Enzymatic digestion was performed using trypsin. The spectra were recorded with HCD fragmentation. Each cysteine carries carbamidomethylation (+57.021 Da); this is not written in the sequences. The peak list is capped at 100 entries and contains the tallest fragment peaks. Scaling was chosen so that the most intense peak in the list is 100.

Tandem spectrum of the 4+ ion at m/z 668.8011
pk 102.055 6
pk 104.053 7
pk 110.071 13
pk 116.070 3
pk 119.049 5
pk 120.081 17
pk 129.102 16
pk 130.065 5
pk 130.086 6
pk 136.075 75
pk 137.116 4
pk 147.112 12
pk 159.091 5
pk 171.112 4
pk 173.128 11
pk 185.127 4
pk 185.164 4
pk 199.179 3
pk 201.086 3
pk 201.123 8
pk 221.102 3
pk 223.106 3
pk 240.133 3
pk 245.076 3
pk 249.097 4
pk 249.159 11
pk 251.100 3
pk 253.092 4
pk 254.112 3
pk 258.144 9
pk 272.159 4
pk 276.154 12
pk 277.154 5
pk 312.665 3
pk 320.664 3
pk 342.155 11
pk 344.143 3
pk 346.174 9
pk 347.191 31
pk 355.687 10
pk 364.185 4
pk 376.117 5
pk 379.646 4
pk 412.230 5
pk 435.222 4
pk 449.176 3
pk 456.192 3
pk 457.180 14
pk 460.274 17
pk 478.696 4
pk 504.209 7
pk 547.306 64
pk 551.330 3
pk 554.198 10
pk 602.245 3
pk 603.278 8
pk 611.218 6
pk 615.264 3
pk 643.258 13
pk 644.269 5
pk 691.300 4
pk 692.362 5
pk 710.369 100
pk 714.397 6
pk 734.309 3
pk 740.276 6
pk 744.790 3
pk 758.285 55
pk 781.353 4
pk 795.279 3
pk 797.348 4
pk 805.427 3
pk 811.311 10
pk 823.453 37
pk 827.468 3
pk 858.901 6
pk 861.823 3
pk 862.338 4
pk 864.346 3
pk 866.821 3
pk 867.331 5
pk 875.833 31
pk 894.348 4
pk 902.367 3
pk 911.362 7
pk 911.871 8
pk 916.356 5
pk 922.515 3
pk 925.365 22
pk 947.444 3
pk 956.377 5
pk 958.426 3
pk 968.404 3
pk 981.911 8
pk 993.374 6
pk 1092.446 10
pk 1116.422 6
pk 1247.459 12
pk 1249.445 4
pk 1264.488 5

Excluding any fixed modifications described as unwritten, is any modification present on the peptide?
No, none.

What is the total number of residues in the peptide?
Peptide length = 22 residues.

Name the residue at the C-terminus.
K = lysine.

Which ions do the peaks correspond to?
147.112 -> y1, 276.154 -> y2, 347.191 -> y3, 460.274 -> y4, 547.306 -> y5, 710.369 -> y6, 355.687 -> y6++, 823.453 -> y7, 412.230 -> y7++, 922.515 -> y8, 858.901 -> y14++, 342.155 -> b3, 457.180 -> b4, 643.258 -> b5, 758.285 -> b6, 379.646 -> b6++, 956.377 -> b8, 478.696 -> b8++, 1116.422 -> b9, 1247.459 -> b10, 811.311 -> b13++, 875.833 -> b14++, 925.365 -> b15++, 981.911 -> b16++, 129.102 -> y1-H2O, 130.086 -> y1-NH3, 258.144 -> y2-H2O, 692.362 -> y6-H2O, 740.276 -> b6-H2O, 744.790 -> b12-H2O++, 866.821 -> b14-H2O++, 916.356 -> b15-H2O++, 615.264 -> a5, 173.128 -> internal SI-CO, 185.127 -> internal IA, 201.086 -> internal AE, 201.123 -> internal SI, 223.106 -> internal YS-CO, 245.076 -> internal DE, 249.159 -> internal LY-CO, 251.100 -> internal YS, 253.092 -> internal HD, 272.159 -> internal SIA, 277.154 -> internal LY, 344.143 -> internal DEV, 346.174 -> internal LYS-H2O, 364.185 -> internal LYS, 376.117 -> internal MDE, 435.222 -> internal YSIA, 504.209 -> internal KMDE, 554.198 -> internal HDWD, 102.055 -> immonium E, 104.053 -> immonium M, 110.071 -> immonium H, 120.081 -> immonium F, 136.075 -> immonium Y, 159.091 -> immonium W

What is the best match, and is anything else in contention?
1. FGHDWDPTCMKMDEVLYSIAEK, probability 0.99

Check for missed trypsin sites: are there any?
1, C-terminal to K11.

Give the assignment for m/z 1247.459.
The m/z 1247.459 peak is b10, meaning the first 10 residues (FGHDWDPTCM), charge 1+.

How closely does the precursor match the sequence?
The theoretical m/z is 668.8012, which gives an error of -0.1 ppm.

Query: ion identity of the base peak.
That peak, m/z 710.369, is y6: the last 6 residues (YSIAEK), charge 1+.